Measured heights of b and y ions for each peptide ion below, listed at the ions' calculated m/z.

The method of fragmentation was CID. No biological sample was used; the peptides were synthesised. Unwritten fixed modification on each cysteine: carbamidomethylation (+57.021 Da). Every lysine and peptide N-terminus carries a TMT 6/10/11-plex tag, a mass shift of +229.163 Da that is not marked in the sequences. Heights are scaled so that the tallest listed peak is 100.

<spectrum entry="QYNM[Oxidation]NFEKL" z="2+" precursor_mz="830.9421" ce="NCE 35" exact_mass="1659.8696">
<masses>358.2288 489.3598 521.2921 618.4024 635.3350 765.4708 782.3704 879.5137 896.4134 1026.5492 1043.4818 1140.5920 1172.5244 1303.6554</masses>
<heights>32 53 19 14 19 100 12 19 5 9 9 18 33 23</heights>
<assignment>"b1" "y2" "b2" "y3" "b3" "y4" "b4" "y5" "b5" "y6" "b6" "y7" "b7" "y8"</assignment>
</spectrum>

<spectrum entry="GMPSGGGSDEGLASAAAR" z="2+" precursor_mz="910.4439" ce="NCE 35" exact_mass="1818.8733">
<masses>287.1917 317.1932 388.2303 418.2321 475.2623 515.2849 546.2994 581.2784 602.3170 653.3051 659.3835 701.8315 716.4050 767.3517 773.3813 845.4476 860.4134 960.4745 975.4403 1047.5065 1104.5280 1161.5494 1218.5709 1274.5884 1305.6029 1345.6255 1402.6558 1432.6576 1503.6947 1533.6962 1574.7318 1645.7689</masses>
<heights>15 1 3 45 6 2 8 6 9 1 10 7 45 1 6 93 10 5 79 5 41 21 15 11 8 11 100 4 5 6 5 12</heights>
<assignment>"b1" "y3" "y4" "b2" "y5" "b3" "y6" "y13++" "b4" "y15++" "y7" "y16++" "y8" "y17++" "b7" "y9" "b8" "y10" "b9" "y11" "y12" "y13" "y14" "b12" "y15" "b13" "y16" "b14" "b15" "y17" "b16" "b17"</assignment>
</spectrum>

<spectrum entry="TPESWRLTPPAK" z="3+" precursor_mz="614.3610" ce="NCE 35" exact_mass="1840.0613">
<masses>272.6864 321.2128 331.2179 376.2757 447.3128 493.7665 506.3293 544.3656 550.3085 557.3132 599.3689 641.4184 642.8849 644.3453 649.3588 707.4062 733.4037 742.4661 755.9326 830.4246 855.5501 1200.6575</masses>
<heights>7 24 31 16 7 53 2 24 11 42 4 80 78 13 2 2 7 29 100 4 13 4</heights>
<assignment>"y3++" "y4++" "b1" "y1" "y2" "b6++" "y7++" "y3" "b7++" "b3" "y8++" "y4" "y9++" "b4" "b9++" "y10++" "b11++" "y5" "y11++" "b5" "y6" "b8"</assignment>
</spectrum>

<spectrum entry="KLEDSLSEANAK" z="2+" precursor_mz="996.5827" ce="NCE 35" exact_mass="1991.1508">
<masses>376.2757 447.3128 561.3558 572.8525 587.4281 616.3685 632.3929 680.8898 700.5121 716.4084 761.4355 773.4299 808.9484 829.5547 848.4675 944.5817 961.5516 1031.6138 1048.5836 1144.6978 1163.6106 1231.7299 1292.6532 1360.7725 1405.7372 1431.8096 1545.8524 1616.8895</masses>
<heights>10 9 10 1 20 1 21 2 8 3 6 6 4 17 12 100 6 10 89 9 13 4 10 17 18 10 9 11</heights>
<assignment>"y1" "y2" "y3" "b6++" "b1" "b7++" "y4" "b8++" "b2" "b9++" "y5" "b10++" "b11++" "b3" "y6" "b4" "y7" "b5" "y8" "b6" "y9" "b7" "y10" "b8" "y11" "b9" "b10" "b11"</assignment>
</spectrum>

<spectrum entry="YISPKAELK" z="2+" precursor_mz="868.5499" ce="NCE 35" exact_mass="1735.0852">
<masses>376.2757 393.2336 489.3598 506.3176 523.8524 559.8524 572.3787 593.3496 615.8947 618.4024 624.3737 672.4368 680.9156 689.4395 690.4024 1046.6974 1047.6603 1118.6974 1143.7501 1230.7822 1247.7400 1343.8662 1360.8241</masses>
<heights>19 55 44 55 7 3 61 48 38 12 29 49 15 17 14 4 16 19 91 100 43 44 28</heights>
<assignment>"y1" "b1" "y2" "b2" "y5++" "b6++" "y6++" "b3" "y7++" "y3" "b7++" "y8++" "b8++" "y4" "b4" "y5" "b5" "b6" "y6" "y7" "b7" "y8" "b8"</assignment>
</spectrum>

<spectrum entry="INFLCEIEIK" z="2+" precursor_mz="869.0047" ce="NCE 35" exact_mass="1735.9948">
<masses>343.2543 376.2757 430.7682 457.2972 489.3598 510.7835 604.3656 618.4024 640.8597 717.4497 731.4865 877.4803 1006.5229 1020.5597 1119.6069 1133.6438 1248.6495 1280.7122 1361.7336 1394.7551</masses>
<heights>29 69 2 36 77 3 55 57 2 71 54 15 72 78 42 51 100 30 56 86</heights>
<assignment>"b1" "y1" "y5++" "b2" "y2" "y6++" "b3" "y3" "y8++" "b4" "y4" "b5" "b6" "y6" "b7" "y7" "b8" "y8" "b9" "y9"</assignment>
</spectrum>